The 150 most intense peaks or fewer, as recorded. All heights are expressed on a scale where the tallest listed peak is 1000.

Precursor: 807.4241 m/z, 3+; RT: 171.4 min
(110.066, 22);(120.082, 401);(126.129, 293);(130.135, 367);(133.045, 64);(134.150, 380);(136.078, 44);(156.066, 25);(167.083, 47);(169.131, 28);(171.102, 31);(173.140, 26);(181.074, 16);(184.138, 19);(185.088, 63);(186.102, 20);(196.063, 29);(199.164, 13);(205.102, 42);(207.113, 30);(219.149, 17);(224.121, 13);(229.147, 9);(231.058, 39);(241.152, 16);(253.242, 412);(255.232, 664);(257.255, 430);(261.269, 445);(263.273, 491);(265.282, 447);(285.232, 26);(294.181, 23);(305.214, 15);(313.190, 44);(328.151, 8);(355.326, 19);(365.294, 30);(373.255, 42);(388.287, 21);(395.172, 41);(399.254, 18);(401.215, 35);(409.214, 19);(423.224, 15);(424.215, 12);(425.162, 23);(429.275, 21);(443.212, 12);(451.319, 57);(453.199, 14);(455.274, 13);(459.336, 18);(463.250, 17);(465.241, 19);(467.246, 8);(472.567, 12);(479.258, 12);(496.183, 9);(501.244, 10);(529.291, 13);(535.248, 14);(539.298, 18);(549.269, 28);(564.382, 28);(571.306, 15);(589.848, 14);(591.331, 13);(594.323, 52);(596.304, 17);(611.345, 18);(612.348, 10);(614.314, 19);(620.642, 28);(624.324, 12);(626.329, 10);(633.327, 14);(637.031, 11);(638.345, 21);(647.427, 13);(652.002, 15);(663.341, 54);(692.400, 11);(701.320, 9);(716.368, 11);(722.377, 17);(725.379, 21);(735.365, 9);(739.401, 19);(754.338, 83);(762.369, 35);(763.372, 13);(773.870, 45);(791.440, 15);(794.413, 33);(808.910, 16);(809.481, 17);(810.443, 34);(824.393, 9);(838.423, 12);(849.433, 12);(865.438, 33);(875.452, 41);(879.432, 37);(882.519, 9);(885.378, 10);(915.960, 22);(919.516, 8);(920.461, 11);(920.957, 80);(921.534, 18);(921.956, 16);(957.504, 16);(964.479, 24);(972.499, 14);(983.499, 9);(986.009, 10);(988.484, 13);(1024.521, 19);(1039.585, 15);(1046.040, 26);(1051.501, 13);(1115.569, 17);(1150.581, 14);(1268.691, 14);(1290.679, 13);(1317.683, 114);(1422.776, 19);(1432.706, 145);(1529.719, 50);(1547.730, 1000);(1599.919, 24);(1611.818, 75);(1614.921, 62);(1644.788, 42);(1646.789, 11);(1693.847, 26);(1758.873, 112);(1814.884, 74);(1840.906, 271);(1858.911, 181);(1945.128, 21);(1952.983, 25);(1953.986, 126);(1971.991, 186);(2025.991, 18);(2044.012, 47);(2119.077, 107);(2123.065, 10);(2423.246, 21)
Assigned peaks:
ion	m/z
imm(F)	120.08
tag reporter	126.13
tag reporter	130.14
tag reporter	134.15
cleaved tag	305.21
b4	754.34
b10++	879.43
b5	885.38
b11-H2O++	920.96
b6	1317.68
b7	1432.71
b8-H2O	1529.72
b8	1547.73
b9	1644.79
b11-H2O	1840.91
b11	1858.91
b12-H2O	1953.99
b12	1971.99
b13	2119.08
Suggested sequence: (+304.21)-SSDC(+57.02)MK(+304.21)DDPLTLFVAL [high]
Modified residues: a TMTpro tag on the N-terminus, carbamidomethylation on C4 and a TMTpro tag on K6
Formula: C94[13C]14H176N20[15N]4O33S2
Calculated monoisotopic mass: 2419.2624 Da
Intensity explained: 40%
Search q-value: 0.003
Cleavage: one end was not made by the enzyme
Residues whose order the peaks leave open: S1-C4, V14-L16

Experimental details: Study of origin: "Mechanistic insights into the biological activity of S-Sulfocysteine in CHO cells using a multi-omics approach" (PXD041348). Sampled organism(s): Cricetulus griseus. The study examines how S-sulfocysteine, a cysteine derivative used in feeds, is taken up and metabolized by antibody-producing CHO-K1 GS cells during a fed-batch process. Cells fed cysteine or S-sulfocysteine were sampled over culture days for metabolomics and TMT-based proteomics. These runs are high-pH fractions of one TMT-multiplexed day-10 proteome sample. Recorded for this sample: run type: fraction series; strain: CHO-K1 GS; material: cells; extract: tryptic peptides, high pH reversed-phase fraction; fraction: fraction 3. Digestion of the proteins employed trypsin. The peptides were measured on timsTOF Pro.